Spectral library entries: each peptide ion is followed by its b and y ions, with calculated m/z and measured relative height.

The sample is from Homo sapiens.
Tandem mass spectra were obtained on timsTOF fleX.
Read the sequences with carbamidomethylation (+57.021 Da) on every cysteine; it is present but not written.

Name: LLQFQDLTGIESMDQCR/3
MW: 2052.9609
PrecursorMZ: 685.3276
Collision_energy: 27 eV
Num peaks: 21
335.150 85 y2
355.234 55 b3
398.657 70 y6++
463.179 70 y7++
463.208 19 y3
502.302 14 b4
548.232 68 y9++
578.235 100 y4
630.361 32 b5
655.297 45 y11++
709.276 65 y5
745.388 32 b6
796.308 53 y6
858.472 62 b7
925.350 56 y7
959.520 46 b8
970.946 47 y16++
1016.541 26 b9
1095.456 46 y9
1129.625 46 b10
1345.700 20 b12

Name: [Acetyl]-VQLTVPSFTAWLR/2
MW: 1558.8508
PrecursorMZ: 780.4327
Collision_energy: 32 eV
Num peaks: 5
383.229 100 b3
583.345 81 b5
977.520 58 y8
1086.583 73 b10
1177.636 79 y10

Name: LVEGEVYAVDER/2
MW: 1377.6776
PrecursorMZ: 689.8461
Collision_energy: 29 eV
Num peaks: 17
213.160 59 b2
304.162 27 y2
342.202 100 b3
419.188 75 y3
518.257 68 y4
528.266 65 b5
589.294 92 y5
627.335 35 b6
752.357 95 y6
790.398 77 b7
851.426 92 y7
861.435 88 b8
960.504 27 b9
980.468 14 y8
1037.490 38 y9
1075.531 36 b10
1166.532 59 y10

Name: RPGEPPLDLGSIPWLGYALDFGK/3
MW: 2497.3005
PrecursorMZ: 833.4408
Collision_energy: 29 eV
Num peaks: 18
466.230 99 y4
488.267 82 b9++
516.777 66 b10++
560.293 90 b11++
616.835 100 b12++
633.830 46 y11++
634.331 70 b6
665.362 85 b13++
758.401 74 b14++
862.442 19 b8
870.436 21 y8
960.504 65 b18++
983.520 52 y9
1119.579 22 b11
1148.094 56 b21++
1169.599 74 y10
1232.663 30 b12
1266.652 37 y11

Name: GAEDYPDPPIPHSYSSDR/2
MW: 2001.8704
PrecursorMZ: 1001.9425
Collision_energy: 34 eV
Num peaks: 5
464.210 100 y4
536.199 69 b5
748.278 78 b7
1055.468 28 b10
1255.607 69 y11

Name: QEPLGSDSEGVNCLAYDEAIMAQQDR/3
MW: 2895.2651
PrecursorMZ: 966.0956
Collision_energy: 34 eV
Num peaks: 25
290.146 27 y2
418.204 30 y3
468.245 26 b4
525.267 41 b5
531.256 12 y9++
546.263 100 y4
588.769 64 y10++
617.300 33 y5
670.301 39 y11++
727.326 13 b7
748.341 69 y6
814.358 28 b8
842.377 11 y14++
861.425 33 y7
899.398 40 y15++
932.462 25 y8
943.400 27 b9
977.443 37 y17++
1000.422 25 b10
1061.504 31 y9
1099.490 51 b11
1176.531 15 y10
1213.533 5 b12
1339.595 5 y11
1557.685 27 b15

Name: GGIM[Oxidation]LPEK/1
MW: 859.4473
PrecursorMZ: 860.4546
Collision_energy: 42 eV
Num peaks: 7
373.208 83 y3
375.170 84 b4
486.292 100 y4
488.254 95 b5
585.307 73 b6
633.328 59 y5
714.349 62 b7

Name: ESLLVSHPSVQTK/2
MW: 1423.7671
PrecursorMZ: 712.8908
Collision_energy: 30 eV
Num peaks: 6
629.350 84 b6
659.372 82 y6
766.409 100 b7
883.463 61 y8
950.494 87 b9
982.532 37 y9

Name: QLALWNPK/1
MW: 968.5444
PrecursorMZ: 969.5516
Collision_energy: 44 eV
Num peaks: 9
244.166 82 y2
313.187 78 b3
358.208 50 y3
426.271 69 b4
544.288 68 y4
612.350 41 b5
657.372 25 y5
726.393 100 b6
728.409 42 y6

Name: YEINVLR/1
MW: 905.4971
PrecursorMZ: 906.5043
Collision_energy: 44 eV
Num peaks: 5
501.314 74 y4
614.398 100 y5
619.309 31 b5
732.393 30 b6
743.441 81 y6

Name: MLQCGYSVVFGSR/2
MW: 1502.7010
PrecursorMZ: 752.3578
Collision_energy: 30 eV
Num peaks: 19
262.151 48 y2
319.172 53 y3
373.190 78 b3
466.241 54 y4
533.221 74 b4
565.309 89 y5
590.242 80 b5
664.378 87 y6
751.410 45 y7
753.306 78 b6
840.338 100 b7
914.473 54 y8
939.406 42 b8
971.495 49 y9
1038.475 26 b9
1131.525 87 y10
1185.543 27 b10
1242.565 22 b11
1259.584 28 y11

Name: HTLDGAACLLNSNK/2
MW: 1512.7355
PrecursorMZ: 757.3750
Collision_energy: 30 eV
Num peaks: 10
239.114 100 b2
462.231 48 y4
595.283 76 b6
666.321 71 b7
688.399 75 y6
848.429 71 y7
1047.525 61 y10
1166.562 44 b11
1253.594 54 b12
1275.636 45 y12